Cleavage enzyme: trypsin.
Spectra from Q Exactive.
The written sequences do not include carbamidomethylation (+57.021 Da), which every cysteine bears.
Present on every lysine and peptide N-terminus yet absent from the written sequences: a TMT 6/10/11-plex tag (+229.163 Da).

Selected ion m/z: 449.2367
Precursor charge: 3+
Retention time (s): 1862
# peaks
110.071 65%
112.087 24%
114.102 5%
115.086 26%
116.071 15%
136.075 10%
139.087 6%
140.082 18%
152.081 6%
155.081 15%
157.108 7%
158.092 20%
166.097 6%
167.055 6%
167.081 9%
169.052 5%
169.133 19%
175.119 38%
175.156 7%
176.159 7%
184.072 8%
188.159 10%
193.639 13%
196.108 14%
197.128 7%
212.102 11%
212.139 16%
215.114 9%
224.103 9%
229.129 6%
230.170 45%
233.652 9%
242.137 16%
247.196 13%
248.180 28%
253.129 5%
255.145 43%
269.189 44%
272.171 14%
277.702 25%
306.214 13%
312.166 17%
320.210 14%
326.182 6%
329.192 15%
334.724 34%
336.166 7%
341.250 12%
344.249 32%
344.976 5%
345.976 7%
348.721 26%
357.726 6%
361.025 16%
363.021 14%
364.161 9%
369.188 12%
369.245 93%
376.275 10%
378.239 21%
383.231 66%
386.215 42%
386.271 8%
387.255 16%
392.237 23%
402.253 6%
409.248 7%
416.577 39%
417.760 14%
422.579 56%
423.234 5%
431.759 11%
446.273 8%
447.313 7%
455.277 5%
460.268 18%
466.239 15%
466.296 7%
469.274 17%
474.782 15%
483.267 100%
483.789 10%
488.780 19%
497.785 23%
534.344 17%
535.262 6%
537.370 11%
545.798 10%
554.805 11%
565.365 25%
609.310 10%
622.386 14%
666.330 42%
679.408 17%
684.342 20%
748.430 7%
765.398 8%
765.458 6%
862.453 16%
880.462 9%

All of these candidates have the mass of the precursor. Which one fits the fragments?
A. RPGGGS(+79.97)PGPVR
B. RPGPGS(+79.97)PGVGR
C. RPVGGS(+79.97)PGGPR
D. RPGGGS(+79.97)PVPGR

C, peptide RPVGGS(+79.97)PGGPR. Matched b and y ions: 3 for A, 3 for B, 10 for C and 4 for D.

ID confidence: secure
Fragment assignments: 175.119 (y1) | 272.171 (y2) | 329.192 (y3) | 386.215 (y4) | 483.267 (y5) | 242.137 (y5(2+)) | 386.271 (b1) | 193.639 (b1(2+)) | 320.210 (b4(2+)) | 348.721 (b5(2+)) | 157.108 (y1-H2O) | 158.092 (y1-NH3) | 255.145 (y2-NH3) | 312.166 (y3-NH3) | 369.188 (y4-NH3) | 466.239 (y5-NH3) | 609.310 (y7-H3PO4) | 666.330 (y8-H3PO4) | 765.398 (y9-H3PO4) | 862.453 (y10-H3PO4) | 466.296 (b2-NH3) | 233.652 (b2-NH3(2+)) | 565.365 (b3-NH3) | 622.386 (b4-NH3) | 679.408 (b5-NH3) | 765.458 (b6-H3PO4) | 383.231 (b6-H3PO4(2+)) | 431.759 (b7-H3PO4(2+)) | 460.268 (b8-H3PO4(2+)) | 488.780 (b9-H3PO4(2+)) | 416.577 (precursor-H3PO4(3+)) | 212.102 (int(PGG)) | 112.087 (Imm-R-NH3) | 230.170 (cleaved tag)